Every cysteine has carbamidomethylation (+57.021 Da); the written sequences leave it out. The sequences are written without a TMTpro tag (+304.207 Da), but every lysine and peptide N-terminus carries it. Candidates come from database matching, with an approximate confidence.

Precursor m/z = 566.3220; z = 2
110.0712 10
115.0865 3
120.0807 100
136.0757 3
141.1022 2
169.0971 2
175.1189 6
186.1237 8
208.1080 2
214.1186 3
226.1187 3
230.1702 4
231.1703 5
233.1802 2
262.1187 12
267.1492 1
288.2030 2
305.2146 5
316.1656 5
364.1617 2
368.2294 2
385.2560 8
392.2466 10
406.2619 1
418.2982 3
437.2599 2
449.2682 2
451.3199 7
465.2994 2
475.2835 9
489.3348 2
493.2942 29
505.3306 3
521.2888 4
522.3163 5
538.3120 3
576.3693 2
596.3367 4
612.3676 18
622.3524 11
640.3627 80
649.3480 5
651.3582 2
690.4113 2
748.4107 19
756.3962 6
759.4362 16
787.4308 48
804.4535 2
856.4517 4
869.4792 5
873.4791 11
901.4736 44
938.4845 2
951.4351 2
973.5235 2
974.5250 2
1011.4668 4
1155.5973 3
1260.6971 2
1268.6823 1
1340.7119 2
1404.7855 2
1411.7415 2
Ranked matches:
1. STFFNVL [fairly high]
PTMs: only the fixed ones
Elemental formula: C48[13C]7H83N9[15N]2O14
Calculated mass: 1130.6297 Da
Mass error: -0.2 ppm
Intensity explained: 72%
Protein match: Obg-like ATPase 1 (Ola1, A0JPJ7)
Protein positions: 36-42
Specificity: one end was not made by the enzyme
Order not fixed by the main ion series: V6-L7
Annotated peaks: 231.17 is y(2); 392.25 is b(1); 493.29 is b(2); 640.36 is b(3); 787.43 is b(4); 901.47 is b(5); 475.28 is b(2)-H2O; 622.35 is b(3)-H2O; 465.30 is a(2); 612.37 is a(3); 759.44 is a(4); 873.48 is a(5); 186.12 is int(NV-CO); 214.12 is int(NV); 262.12 is int(FN); 120.08 is F immonium; 305.21 is cleaved tag

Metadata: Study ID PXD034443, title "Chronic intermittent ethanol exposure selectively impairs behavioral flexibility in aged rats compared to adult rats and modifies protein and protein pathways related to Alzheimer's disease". The sample was taken from Rattus norvegicus. Digest: trypsin. Which instrument? Q Exactive HF.